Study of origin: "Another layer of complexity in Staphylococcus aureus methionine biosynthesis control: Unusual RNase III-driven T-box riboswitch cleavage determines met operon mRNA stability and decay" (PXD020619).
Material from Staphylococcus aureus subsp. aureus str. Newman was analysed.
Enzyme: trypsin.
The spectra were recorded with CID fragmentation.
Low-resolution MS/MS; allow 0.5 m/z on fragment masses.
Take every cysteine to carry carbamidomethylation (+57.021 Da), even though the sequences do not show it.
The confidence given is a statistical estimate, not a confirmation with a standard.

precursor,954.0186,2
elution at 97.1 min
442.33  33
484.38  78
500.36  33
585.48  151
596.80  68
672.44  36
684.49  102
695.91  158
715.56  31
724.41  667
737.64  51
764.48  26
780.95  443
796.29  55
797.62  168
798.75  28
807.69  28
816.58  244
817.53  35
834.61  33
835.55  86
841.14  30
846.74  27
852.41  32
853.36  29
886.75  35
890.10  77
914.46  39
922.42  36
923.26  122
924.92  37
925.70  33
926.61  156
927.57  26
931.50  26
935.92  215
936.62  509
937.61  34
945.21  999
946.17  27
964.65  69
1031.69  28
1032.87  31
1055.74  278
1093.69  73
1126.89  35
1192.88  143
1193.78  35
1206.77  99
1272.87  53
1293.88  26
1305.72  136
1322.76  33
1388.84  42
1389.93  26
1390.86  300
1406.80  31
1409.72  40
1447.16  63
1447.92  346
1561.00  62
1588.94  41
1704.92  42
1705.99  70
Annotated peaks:
  442.33 b4-H2O
  484.38 y4
  500.36 b5-NH3
  585.48 y5
  684.49 y6
  695.91 y12²⁺
  715.56 b7
  724.41 y13²⁺
  780.95 y14²⁺
  797.62 y7
  798.75 y7 M+1
  816.58 y15²⁺
  834.61 b8-H2O
  835.55 b8-NH3
  852.41 b8
  890.10 y16²⁺
  926.61 y8
  927.57 y8 M+1
  945.21 precursor-H2O²⁺
  964.65 b9-NH3
  1055.74 y9
  1093.69 b10-NH3
  1192.88 y10
  1193.78 y10 M+1
  1206.77 b11-NH3
  1293.88 y11
  1305.72 b12-NH3
  1322.76 b12
  1390.86 y12
  1406.80 b13-NH3
  1447.92 y13
  1561.00 y14
  1704.92 b16-H2O
  1705.99 b16-NH3
Match: QFALGPTHEELVTSIVR(+10.01), 0.99
PTMs: a heavy SILAC label on R17
Monoisotopic mass: 1906.0188 Da
Precursor mass error: +2.0 ppm
Bonds covered: 13 of 16
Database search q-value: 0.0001
From protein: Proline--tRNA ligase (proS, A6QGG3)
Residues: 103-119
Measured neutral mass: 1906.023 Da